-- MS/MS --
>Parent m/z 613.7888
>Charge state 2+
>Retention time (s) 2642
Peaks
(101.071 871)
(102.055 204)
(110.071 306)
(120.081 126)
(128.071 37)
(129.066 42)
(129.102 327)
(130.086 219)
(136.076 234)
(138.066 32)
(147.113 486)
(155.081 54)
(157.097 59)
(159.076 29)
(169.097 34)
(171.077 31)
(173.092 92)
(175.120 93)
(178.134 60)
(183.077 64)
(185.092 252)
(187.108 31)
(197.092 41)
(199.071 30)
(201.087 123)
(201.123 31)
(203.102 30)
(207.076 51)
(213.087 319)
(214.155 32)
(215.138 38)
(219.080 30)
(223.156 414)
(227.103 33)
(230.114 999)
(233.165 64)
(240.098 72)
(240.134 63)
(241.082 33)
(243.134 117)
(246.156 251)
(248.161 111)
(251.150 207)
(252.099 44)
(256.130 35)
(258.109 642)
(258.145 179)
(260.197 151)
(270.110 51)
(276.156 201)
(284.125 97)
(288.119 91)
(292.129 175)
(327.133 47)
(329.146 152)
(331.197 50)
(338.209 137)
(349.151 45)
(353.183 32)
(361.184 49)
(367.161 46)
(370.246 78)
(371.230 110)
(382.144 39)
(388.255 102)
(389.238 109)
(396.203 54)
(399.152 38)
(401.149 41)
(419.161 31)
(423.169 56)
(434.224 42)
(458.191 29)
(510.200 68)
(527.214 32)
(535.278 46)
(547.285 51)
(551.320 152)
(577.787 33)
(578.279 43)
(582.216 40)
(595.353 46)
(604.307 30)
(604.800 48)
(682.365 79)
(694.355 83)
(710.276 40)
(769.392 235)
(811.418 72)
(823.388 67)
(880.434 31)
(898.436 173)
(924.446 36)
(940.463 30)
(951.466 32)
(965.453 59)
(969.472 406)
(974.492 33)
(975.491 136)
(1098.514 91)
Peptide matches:
1. [+57.0215]-AEAESMYQIK, 0.75
Annotated peaks: 230.114: a2, 101.071: a1, 258.109: b2, 147.113: y1, 969.472: y8, 129.102: y1-H2O, 769.392: y6, 136.076: imm Y, 130.086: y1-NH3, 102.055: imm E, 292.129: int. YQ, 898.436: y7, 551.320: y4, 329.146: b3, 260.197: y2, 201.087: int. EA, 371.230: y3-NH3, 388.255: y3, 173.092: int. EA-CO, 288.119: int. AES, 1098.514: y9, 682.365: y5, 370.246: y3-H2O, 240.098: b2-H2O, 510.200: int. SMYQ, 183.077: int. EA-H2O, 423.169: int. MYQ, 270.110: int. AES-H2O, 129.066: b1, 382.144: int. SMY, 951.466: y8-H2O, 527.214: b5-H2O, 419.161: int. AESM, 219.080: int. SM, 458.191: b4

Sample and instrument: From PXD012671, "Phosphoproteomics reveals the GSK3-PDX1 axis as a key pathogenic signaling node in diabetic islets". The study's record names Homo sapiens and Mus musculus. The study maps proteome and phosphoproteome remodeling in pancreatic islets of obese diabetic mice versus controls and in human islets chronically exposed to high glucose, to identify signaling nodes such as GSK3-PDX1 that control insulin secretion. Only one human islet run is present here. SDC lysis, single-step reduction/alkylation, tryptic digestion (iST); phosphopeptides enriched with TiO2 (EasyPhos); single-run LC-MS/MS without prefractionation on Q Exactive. For digestion, trypsin was used. Fragment spectra were generated by HCD and measured on Q Exactive.